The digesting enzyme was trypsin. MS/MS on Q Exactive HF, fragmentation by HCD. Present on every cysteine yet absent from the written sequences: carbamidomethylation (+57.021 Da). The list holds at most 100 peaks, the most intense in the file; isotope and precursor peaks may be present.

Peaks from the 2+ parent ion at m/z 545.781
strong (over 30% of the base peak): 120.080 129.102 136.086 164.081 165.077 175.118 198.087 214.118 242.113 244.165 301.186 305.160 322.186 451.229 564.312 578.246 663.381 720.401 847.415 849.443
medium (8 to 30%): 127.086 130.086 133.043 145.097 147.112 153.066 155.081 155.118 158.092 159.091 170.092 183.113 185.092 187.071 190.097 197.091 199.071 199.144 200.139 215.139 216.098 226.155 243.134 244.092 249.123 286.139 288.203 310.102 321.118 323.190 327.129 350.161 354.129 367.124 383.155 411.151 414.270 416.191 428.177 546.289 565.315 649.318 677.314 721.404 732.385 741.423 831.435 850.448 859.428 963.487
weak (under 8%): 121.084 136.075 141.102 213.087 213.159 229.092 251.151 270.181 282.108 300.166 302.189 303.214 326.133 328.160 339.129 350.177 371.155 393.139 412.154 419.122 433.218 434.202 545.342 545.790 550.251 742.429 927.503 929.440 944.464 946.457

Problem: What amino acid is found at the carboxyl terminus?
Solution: R, arginine.

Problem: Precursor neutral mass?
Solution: M = (m/z − 1.00728) × 2 = 1089.547 Da.

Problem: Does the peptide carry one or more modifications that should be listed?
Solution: Reportable modification: yes; an acetaldehyde adduct on the N-terminus.

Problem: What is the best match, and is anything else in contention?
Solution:
#1 (+26)-TNEGVIEFR (strong, 85%)

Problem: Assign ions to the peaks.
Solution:
120.080 → immonium F
121.084 → immonium F iso1
158.092 → y1-NH3
175.118 → y1
187.071 → internal EG
213.159 → internal VI
214.118 → a2
215.139 → internal IE-CO
216.098 → internal NE-CO
242.113 → b2
243.134 → internal IE
244.092 → internal NE
270.181 → internal GVI
286.139 → internal EGV
305.160 → y2-NH3
322.186 → y2
323.190 → y2 iso1
354.129 → b3-NH3
371.155 → b3
411.151 → b4-NH3
412.154 → b4-NH3 iso1
428.177 → b4
433.218 → y3-H2O
434.202 → y3-NH3
451.229 → y3
564.312 → y4
565.315 → y4 iso1
663.381 → y5
720.401 → y6
721.404 → y6 iso1
831.435 → y7-H2O
849.443 → y7
850.448 → y7 iso1
946.457 → y8-NH3
963.487 → y8

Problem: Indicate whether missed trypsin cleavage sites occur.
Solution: Missed cleavages: none.

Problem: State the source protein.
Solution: Serine/arginine-rich splicing factor 6 (SRSF6, Q13247), residues 146 to 154.

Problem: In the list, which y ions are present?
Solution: y1, y2, y3, y4, y5, y6, y7 and y8.

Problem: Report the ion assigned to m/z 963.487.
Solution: m/z 963.487 is assigned as y8, that is, the last 8 residues (NEGVIEFR), charge 1+.